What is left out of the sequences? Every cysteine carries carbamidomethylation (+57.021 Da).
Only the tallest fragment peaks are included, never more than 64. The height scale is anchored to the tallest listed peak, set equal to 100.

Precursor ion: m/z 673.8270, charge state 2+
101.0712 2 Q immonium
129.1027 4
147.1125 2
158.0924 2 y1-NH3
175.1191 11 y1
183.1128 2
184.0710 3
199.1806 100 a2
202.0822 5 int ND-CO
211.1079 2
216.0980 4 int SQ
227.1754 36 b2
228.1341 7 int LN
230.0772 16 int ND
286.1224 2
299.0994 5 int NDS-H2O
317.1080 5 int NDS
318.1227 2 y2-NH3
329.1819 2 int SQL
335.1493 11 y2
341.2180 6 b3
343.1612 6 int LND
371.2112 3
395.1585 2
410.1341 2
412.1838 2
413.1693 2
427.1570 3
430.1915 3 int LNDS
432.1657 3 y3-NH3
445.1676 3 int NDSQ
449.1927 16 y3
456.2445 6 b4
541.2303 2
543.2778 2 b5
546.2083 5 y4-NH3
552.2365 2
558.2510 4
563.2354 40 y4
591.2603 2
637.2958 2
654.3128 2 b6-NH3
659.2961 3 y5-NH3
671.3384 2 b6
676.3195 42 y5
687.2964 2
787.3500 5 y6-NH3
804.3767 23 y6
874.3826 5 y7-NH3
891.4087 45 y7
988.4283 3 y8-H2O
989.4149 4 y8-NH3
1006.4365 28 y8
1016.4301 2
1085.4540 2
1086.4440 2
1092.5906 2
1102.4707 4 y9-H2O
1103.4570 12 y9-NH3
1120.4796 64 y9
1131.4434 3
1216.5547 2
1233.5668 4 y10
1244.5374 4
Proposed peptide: LLNDSQLNNCR
Estimated probability: 0.99
Other candidates: none
Formula: C53H91N19O20S
Precursor mass error: -1.0 ppm
Protein's organism: Mus musculus
Observed mass: 1345.639 Da

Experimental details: The sample was prepared from Mus musculus. Experimental condition: strain: E14 mouse embryonic stem cells; material: cell lysate; genotype: stable expression of human PADI4; extract: cyclic peptide pull-down. Cleaved with trypsin. Run on Q Exactive, fragmented with HCD.